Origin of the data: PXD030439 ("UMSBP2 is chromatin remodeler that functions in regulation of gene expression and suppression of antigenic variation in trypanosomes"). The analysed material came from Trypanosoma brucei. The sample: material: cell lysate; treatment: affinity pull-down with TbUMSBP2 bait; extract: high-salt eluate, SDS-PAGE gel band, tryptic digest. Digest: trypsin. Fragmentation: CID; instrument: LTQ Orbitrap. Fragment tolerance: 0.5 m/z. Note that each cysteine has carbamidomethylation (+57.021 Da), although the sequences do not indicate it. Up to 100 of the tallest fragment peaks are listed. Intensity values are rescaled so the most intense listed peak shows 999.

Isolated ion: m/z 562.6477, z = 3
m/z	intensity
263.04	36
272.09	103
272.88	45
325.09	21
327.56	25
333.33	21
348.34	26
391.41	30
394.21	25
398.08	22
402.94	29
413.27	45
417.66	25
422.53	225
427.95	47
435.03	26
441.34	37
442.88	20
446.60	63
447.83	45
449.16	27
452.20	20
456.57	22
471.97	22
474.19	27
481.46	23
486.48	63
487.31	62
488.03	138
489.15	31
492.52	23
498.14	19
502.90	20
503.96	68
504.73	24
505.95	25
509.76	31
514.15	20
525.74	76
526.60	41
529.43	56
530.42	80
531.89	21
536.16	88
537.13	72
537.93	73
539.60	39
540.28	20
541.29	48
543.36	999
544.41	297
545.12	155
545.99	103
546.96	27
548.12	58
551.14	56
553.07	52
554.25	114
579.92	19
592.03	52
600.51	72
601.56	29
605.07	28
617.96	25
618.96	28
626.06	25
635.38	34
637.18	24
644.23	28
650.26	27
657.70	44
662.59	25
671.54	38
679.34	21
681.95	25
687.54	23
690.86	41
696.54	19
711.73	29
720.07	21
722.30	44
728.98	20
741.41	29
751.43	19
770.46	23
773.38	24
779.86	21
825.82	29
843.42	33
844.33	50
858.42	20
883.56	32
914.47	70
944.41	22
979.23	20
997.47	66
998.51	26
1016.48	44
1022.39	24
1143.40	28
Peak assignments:
272.09  y5 2+
333.33  y3
422.53  y8 2+ or b7 2+
488.03  y13 3+
536.16  y10 2+
543.36  y5
544.41  y5 13C
671.54  y6
914.47  b8
Best match: (pyro)-QLFDKVEATKPLASR
Probability: 99%
PTMs: cyclisation to pyroglutamate on the N-terminus
Formula: C76H124N20O23
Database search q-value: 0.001
Species: Trypanosoma brucei
Observed mass: 1684.921 Da